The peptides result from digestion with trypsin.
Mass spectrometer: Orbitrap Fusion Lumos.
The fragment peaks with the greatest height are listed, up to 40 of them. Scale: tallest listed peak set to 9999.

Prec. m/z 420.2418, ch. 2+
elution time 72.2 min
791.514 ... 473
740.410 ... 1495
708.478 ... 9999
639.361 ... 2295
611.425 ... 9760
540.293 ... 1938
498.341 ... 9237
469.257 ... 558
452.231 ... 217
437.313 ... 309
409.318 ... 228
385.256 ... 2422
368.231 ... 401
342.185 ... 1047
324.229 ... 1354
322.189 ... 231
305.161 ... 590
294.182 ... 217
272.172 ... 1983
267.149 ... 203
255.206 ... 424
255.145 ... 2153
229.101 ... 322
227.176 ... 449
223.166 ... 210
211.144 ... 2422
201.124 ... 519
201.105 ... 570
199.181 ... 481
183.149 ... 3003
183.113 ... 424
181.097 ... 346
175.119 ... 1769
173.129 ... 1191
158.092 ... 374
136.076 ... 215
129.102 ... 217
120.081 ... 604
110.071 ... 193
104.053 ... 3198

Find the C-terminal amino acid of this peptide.
R, that is, arginine.

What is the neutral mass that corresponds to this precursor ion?
The expression (m/z − 1.00728) × 2 evaluates to 838.469 Da.

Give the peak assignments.
120.081: imm(F)
158.092: y1-NH3
173.129: a2
175.119: y1
183.113: b2-H2O
201.124: b2
305.161: y2-NH3
322.189: y2
452.231: y3-NH3
469.257: y3
540.293: y4
639.361: y5
740.410: y6

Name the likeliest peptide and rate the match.
* VTVAFFR (near certain, 99%)
Likely co-fragmented peptide: MPLIIPR (2+), giving b2 229.101, y2 272.172, b3 342.185, y3 385.256, y4 498.341, y5 611.425, y6 708.478